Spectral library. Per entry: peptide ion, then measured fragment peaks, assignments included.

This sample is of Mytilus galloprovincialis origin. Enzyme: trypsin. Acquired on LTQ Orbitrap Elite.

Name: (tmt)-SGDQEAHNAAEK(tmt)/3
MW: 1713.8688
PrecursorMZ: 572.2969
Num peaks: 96
101.508 25
102.055 72 immonium E
104.433 31
107.363 26
110.071 999 immonium H
118.986 24
132.142 26
136.076 73
138.597 28
138.924 26
155.082 25
157.133 31
158.093 38
159.375 26
162.140 24
162.867 29
166.802 31
175.119 111
176.160 28
181.548 26
184.596 23
184.876 32
187.625 26
189.203 26
197.292 27
207.386 28
209.104 53
225.413 40
225.676 27
230.170 398 intact tag
240.201 37
249.561 28
249.987 29
251.248 578
252.109 74
253.242 508
255.249 59
257.255 670
259.262 57
259.275 512
261.268 554
264.540 28
276.061 28
292.889 34
296.107 53
305.967 37
316.826 31
328.188 34
376.195 138
376.275 228 y1+
410.933 32
429.090 40
429.698 33
444.294 40
489.252 327 b3+
489.288 58
505.320 120 y2+
506.277 93
539.761 57
552.099 36
557.241 39
576.354 261 y3+
617.308 256 b4+
628.572 46
647.394 388 y4+
682.565 52
698.471 38
703.282 41
706.313 93
718.357 221 a5+
741.331 45
744.406 65 y5-NH3+
746.351 802 b5+
761.242 41
761.435 339 y5+
763.375 39
772.402 57
789.395 199 a6+
796.218 43
817.389 635 b6+
830.313 55
843.406 53
869.375 93
890.562 46
902.610 44
905.587 42
920.388 71
1011.927 49
1064.684 49
1260.291 55
1343.205 55
1409.399 56
1544.024 60
1556.045 60
1590.996 58
1648.378 61
Estimated probability: 0.99

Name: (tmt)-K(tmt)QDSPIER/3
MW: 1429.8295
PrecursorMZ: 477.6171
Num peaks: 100
101.070 17 immonium Q
102.055 28 immonium E
110.071 41
112.087 26 immonium R-NH3
116.070 40
132.141 23
133.713 15
157.132 23
158.092 54 y1-NH3+
159.133 14
173.149 13
175.119 338 y1+
175.156 19
181.097 12
183.149 50
185.092 11
186.153 21
188.159 26
200.433 13
211.144 27
230.170 364 intact tag
238.233 12
244.128 11
251.248 999
255.260 696
257.078 12
257.255 634
259.263 60
259.275 511
261.268 877
269.124 20
273.213 21
287.135 30 y2-NH3+
297.623 12
304.161 23 y2+
308.339 13
330.270 15
343.705 12
360.104 13
366.644 13
376.274 43
377.216 12
415.761 28 b3++
417.245 15 y3+
421.190 15
426.404 13
428.856 14
445.789 65
459.274 17 b4++
459.775 25
486.160 14
493.383 23
497.271 47 y4-NH3+
513.321 15
514.297 80 y4+
533.457 14
571.318 36
576.357 16
584.302 34 y5-NH3+
592.163 16
593.715 17
601.330 392 y5+
632.098 15
636.864 16
637.357 27
658.368 29
672.385 39
673.388 95
676.391 56
716.354 62 y6+
731.421 33
734.436 25
736.580 17
744.405 19
761.407 29
795.446 16
797.449 30
844.414 90 y7+
904.947 18
954.159 28
956.452 19
957.897 21
973.555 32
987.552 20
1028.031 19
1044.537 45
1072.597 24
1098.589 27
1114.588 91
1115.573 51
1116.584 136
1117.573 49
1118.586 91
1120.599 84
1122.597 204
1204.250 31
1214.105 19
1274.706 51
1382.559 23
1423.687 24
Estimated probability: 0.99

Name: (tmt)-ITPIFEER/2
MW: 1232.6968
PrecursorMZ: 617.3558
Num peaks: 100
102.055 54 immonium E
110.072 84
112.087 45 immonium R-NH3
115.086 34
116.071 74
120.081 296 immonium F
132.142 31
136.076 39
159.092 85
171.113 32
173.150 29
175.119 508 y1+
175.157 23
183.149 138
186.153 52
188.160 64
199.108 27
211.145 112
227.104 24
229.167 34
230.170 794 intact tag
249.124 27
251.248 999
253.242 716
253.254 59
257.255 900
259.093 33
261.269 906
262.151 39
269.125 81
277.119 72
286.151 24 y2-H2O+
287.136 96 y2-NH3+
304.162 353 y2+
312.192 66 internal TPI
315.178 108
315.260 251 a1+
343.255 258 b1+
351.312 46
358.214 97 internal PIF
376.277 91
398.168 32
400.276 49
406.161 48 internal FEE
414.290 28
416.307 48 a2+
426.291 47 b2-H2O+
444.303 357 b2+
459.260 35 internal TPIF
472.296 24
479.354 21
487.255 52 internal PIFE
487.311 24
497.327 30
514.302 21
531.261 22
563.245 53 y4-NH3+
580.275 67 y4+
626.444 159 a4+
654.440 353 b4+
660.305 70
693.356 26 y5+
703.343 26
726.684 19
746.290 20
748.381 20
761.352 59
773.382 95 y6-NH3+
773.511 56 a5+
790.410 450 y6+
801.508 111 b5+
814.454 22
830.397 38
847.432 147
874.427 31 y7-NH3+
876.458 36
891.458 297 y7+
902.545 36
905.014 22
928.831 26
930.547 68 b6+
943.449 23
951.562 30
966.122 22
978.287 23
1004.540 154
1031.555 38
1032.549 60
1033.555 66
1035.545 43
1058.552 77
1060.547 99
1062.557 22
1075.576 211
1076.581 769
1079.587 536
1121.694 24
1208.298 24
1219.864 27
1233.708 81 precursor+
Estimated probability: 0.99

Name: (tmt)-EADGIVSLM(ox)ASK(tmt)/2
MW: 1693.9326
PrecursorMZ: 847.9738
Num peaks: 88
101.862 39
103.161 39
103.902 40
105.713 48
108.239 40
108.315 38
109.549 38
109.620 45
116.229 39
123.988 41
132.215 46
137.585 42
138.227 40
148.221 46
149.939 44
153.452 59
157.412 58
170.451 49
173.632 60
177.585 48
203.020 52
203.079 53
206.254 62
215.706 46
220.012 54
222.189 53
228.074 53
228.087 49
230.170 434 intact tag
251.247 547
252.495 50
256.652 49
257.255 962
261.269 999
277.972 50
281.122 55
281.969 53
287.093 51
290.128 60
300.440 53
325.153 79
331.218 93 a1+
341.574 54
359.214 173 b1+
376.277 160 y1+
387.829 55
410.705 49
429.089 60
463.308 129 y2+
508.261 96
514.563 59
534.344 139 y3+
545.274 273 b3+
545.362 66
578.794 67
602.301 102 b4+
617.383 113 y4-CH4SO+
653.573 67
655.329 110
669.858 74
687.387 136 a5+
696.886 65
715.384 219 b5+
749.702 71
793.427 70
814.450 222 b6+
817.495 137 y6-CH4SO+
833.414 72
865.791 95
901.481 280 b7+
916.565 164 y7-CH4SO+
928.976 81
996.559 132 b8-H2O+
1014.565 159 b8+
1055.395 84
1083.014 112
1086.658 118
1097.599 128 b9-CH4SO+
1102.649 85
1229.876 100
1250.509 85
1341.487 90
1405.252 98
1445.780 132
1459.530 97
1473.802 341
1495.271 100
1661.865 104
Estimated probability: 0.99

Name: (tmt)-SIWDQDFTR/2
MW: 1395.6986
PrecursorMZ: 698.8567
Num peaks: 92
101.071 34 immonium Q
110.071 163
112.087 28 immonium R-NH3
116.608 26
120.081 213 immonium F
135.926 30
136.075 51
138.276 27
144.547 28
150.343 32
154.232 34
155.258 28
155.354 25
158.092 60 y1-NH3+
158.205 35
161.622 25
175.119 158 y1+
183.413 26
186.153 56
188.160 47
221.128 37
230.170 539 intact tag
239.125 27
243.839 26
244.092 57
249.124 40
251.248 950
253.242 739
253.254 97
254.179 27
257.255 952
259.140 103 y2-NH3+
261.269 999
275.326 33
276.166 73 y2+
277.919 35
283.062 30
289.207 54 a1+
293.311 33
294.158 30
302.112 36
315.259 65
317.175 79
317.203 211 b1+
322.645 30
340.497 36
343.255 90
343.447 34
344.174 36
350.312 30
358.229 110
359.119 55 internal DQD
376.276 92
377.709 37
401.191 31
402.292 50 a2+
418.361 32
423.235 199 y3+
429.088 34
430.286 135 b2+
471.312 84
528.173 60
538.262 65 y4+
545.203 45 internal WDQD
551.538 44
565.205 42
582.808 41
616.367 95 b3+
618.381 136
656.507 59
666.319 288 y5+
725.444 43
727.440 70
731.393 313 b4+
754.431 70
781.346 96 y6+
873.486 82
909.704 45
957.498 59
967.419 149 y7+
974.477 376 b6+
983.887 45
1041.307 57
1059.926 47
1070.739 52
1162.644 56
1208.774 56
1238.577 130
1239.571 250
1241.583 186
1300.615 55
1313.307 82
Estimated probability: 0.99

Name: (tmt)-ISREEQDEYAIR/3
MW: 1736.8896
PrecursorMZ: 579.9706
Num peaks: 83
101.071 148 immonium Q
102.055 508 immonium E
112.087 114 immonium R-NH3
115.087 102
116.070 150
136.076 999 immonium Y
157.134 125
158.093 172 y1-NH3+
173.129 389
175.119 957 y1+
177.806 65
183.112 57
184.632 57
185.128 88
201.123 196
202.119 58
207.113 102
216.147 52
222.724 57
226.586 87
230.170 441 intact tag
232.141 158
235.108 96
242.057 60
248.236 59
251.248 822
253.344 73
255.261 757
256.436 63
258.108 155
259.274 475
261.268 938
265.118 190
271.176 194 y2-NH3+
274.917 58
277.707 71
288.202 118 y2+
289.398 66
314.364 64
343.254 149 b1+
359.240 79 y3+
368.796 65
373.138 95 internal EQD
376.276 298
384.059 73
430.284 107 b2+
447.313 110
475.564 67
522.303 198 y4+
544.283 85 b7++
569.361 278 b3-NH3+
588.354 577
651.346 365 y5+
660.376 90
667.382 104
698.403 253 b4-NH3+
715.858 87
743.578 107
744.556 85
748.360 80 y6-H2O+
766.372 328 y6+
827.440 179 b5-NH3+
856.477 84
866.436 308
877.411 174 y7-NH3+
894.431 263 y7+
902.829 95
902.909 97
932.436 155
957.086 99
1023.472 174 y8+
1152.522 454 y9+
1160.119 105
1175.832 100
1188.599 107 a8+
1216.602 172 b8+
1250.140 145
1323.235 129
1378.621 321 y11-NH3+
1422.704 174
1431.165 116
1535.189 119
1569.912 100
Estimated probability: 0.99